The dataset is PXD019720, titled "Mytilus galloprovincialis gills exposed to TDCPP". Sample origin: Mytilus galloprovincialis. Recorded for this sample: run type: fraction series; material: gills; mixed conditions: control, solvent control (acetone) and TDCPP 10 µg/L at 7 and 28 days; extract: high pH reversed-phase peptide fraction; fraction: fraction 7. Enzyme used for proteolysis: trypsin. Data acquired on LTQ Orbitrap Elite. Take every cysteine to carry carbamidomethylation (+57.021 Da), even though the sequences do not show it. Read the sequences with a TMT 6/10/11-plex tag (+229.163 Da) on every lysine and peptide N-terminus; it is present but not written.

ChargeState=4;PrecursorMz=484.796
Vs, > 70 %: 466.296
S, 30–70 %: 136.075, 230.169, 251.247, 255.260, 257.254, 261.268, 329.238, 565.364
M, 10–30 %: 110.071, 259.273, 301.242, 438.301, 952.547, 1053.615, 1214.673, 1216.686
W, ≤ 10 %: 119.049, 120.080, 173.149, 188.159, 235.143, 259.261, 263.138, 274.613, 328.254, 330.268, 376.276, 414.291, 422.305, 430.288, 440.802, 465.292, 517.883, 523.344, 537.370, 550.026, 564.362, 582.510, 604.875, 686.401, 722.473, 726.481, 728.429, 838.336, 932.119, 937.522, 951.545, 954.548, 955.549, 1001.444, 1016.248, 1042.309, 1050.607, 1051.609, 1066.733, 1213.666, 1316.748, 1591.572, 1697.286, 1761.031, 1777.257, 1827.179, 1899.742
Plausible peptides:
* VHVYVNDKFK (prob. 99%)
Mods: only the fixed ones; Calculated monoisotopic mass: 1935.1551 Da; Intensity explained: 51%; Cleavages seen: 7 of 9; Residues the ladder does not order: V5-D7
Labelled peaks:
imm. H: 110.071
imm. F: 120.080
imm. Y: 136.075
intact tag: 230.169
internal-VY-CO: 235.143
internal-VY: 263.138
a1+: 301.242
b1+: 329.238
y1+: 376.276
a2+: 438.301
y3++: 440.802
b2+: 466.296
y2+: 523.344
a3+: 537.370
b3+: 565.364
y6++: 604.875
y7++: 686.401
b4+: 728.429